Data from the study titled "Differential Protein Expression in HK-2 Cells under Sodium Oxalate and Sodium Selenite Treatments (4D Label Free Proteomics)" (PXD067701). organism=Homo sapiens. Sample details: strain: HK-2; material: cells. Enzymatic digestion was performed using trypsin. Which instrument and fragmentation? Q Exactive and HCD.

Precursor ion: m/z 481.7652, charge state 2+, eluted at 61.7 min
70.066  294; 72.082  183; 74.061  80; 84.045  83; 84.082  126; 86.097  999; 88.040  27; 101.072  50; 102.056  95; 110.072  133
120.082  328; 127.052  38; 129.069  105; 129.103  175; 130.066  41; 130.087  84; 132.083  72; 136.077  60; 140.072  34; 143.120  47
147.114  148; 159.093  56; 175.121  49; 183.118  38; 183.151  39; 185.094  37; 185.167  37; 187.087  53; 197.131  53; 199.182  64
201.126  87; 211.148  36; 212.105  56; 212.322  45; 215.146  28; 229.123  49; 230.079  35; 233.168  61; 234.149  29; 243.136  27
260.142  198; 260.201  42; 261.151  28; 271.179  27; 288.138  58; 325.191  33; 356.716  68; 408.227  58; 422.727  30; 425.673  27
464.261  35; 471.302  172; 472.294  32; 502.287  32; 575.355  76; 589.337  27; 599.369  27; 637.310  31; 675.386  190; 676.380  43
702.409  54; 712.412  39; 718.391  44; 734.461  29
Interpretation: TWGFPNLK
Confidence in the match: 90%
Modifications: none
Molecular formula: C47H67N11O11
Theoretical neutral mass: 961.5022 Da
Error: +14.2 ppm
Intensity explained: 56%
Organism: Homo sapiens
Specificity: one end was not made by the enzyme
Assignments:
70.066  294 "imm(P)"; 72.082  183 "?"; 74.061  80 "a1"; 84.045  83 "?"; 84.082  126 "imm(K-NH3)"; 86.097  999 "imm(L/I)"; 88.040  27 "?"; 101.072  50 "?"; 102.056  95 "?"; 110.072  133 "?"
120.082  328 "imm(F)"; 127.052  38 "?"; 129.069  105 "?"; 129.103  175 "y1-H2O"; 130.066  41 "?"; 130.087  84 "y1-NH3"; 132.083  72 "?"; 136.077  60 "?"; 140.072  34 "?"; 143.120  47 "?"
147.114  148 "y1"; 159.093  56 "imm(W)"; 175.121  49 "?"; 183.118  38 "?"; 183.151  39 "?"; 185.094  37 "?"; 185.167  37 "?"; 187.087  53 "?"; 197.131  53 "?"; 199.182  64 "?"
201.126  87 "?"; 211.148  36 "?"; 212.105  56 "int(PN)"; 212.322  45 "?"; 215.146  28 "?"; 229.123  49 "?"; 230.079  35 "?"; 233.168  61 "?"; 234.149  29 "?"; 243.136  27 "?"
260.142  198 "a2"; 260.201  42 "y2"; 261.151  28 "?"; 271.179  27 "?"; 288.138  58 "b2"; 325.191  33 "int(PNL)"; 356.716  68 "?"; 408.227  58 "?"; 422.727  30 "y7-NH3^2"; 425.673  27 "?"
464.261  35 "?"; 471.302  172 "y4"; 472.294  32 "?"; 502.287  32 "?"; 575.355  76 "?"; 589.337  27 "?"; 599.369  27 "?"; 637.310  31 "?"; 675.386  190 "y6"; 676.380  43 "?"
702.409  54 "?"; 712.412  39 "?"; 718.391  44 "?"; 734.461  29 "?"